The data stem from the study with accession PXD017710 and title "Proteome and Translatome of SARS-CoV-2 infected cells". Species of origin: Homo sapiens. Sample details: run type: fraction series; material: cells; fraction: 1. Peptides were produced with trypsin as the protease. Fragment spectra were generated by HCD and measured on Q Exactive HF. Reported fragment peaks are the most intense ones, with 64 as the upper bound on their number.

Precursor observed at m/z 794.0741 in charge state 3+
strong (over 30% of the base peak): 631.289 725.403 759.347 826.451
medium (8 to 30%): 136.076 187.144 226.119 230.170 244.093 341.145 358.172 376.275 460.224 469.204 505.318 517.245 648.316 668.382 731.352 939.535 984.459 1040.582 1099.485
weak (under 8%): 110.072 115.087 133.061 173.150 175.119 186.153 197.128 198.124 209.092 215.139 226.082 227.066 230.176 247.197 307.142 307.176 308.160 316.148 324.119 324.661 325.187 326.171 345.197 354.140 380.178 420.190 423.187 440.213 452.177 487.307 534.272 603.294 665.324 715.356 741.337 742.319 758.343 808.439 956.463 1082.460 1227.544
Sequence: (tmt)-DDGNQPQDQITITGYEK(tmt) (prob. 0.99)
PTMs: a TMT 6/10/11-plex tag on the N-terminus and a TMT 6/10/11-plex tag on K17 | Calculated mass: 2379.1960 Da | Error: +1.9 ppm | Intensity explained: 83% | Backbone bonds with an ion: 15 of 16 | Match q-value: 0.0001 | Stretches of unproven order: P6-Q7
Fragment assignments: 376.275 is y1; 505.318 is y2; 668.382 is y3; 725.403 is y4; 826.451 is y5; 939.535 is y6; 1040.582 is y7; 345.197 is b1; 460.224 is b2; 517.245 is b3; 631.289 is b4; 759.347 is b5; 984.459 is b7; 1099.485 is b8; 1227.544 is b9; 487.307 is y2-18; 808.439 is y5-18; 741.337 is b5-18; 742.319 is b5-17; 1082.460 is b8-17; 603.294 is a4; 731.352 is a5; 956.463 is a7; 187.144 is int. IT-28; 197.128 is int. IT-18; 198.124 is int. QP-28; 215.139 is int. IT; 226.119 is int. QP; 244.093 is int. QD; 341.145 is int. PQD; 469.204 is int. QPQD; 136.076 is immonium Y; 230.170 is cleaved tag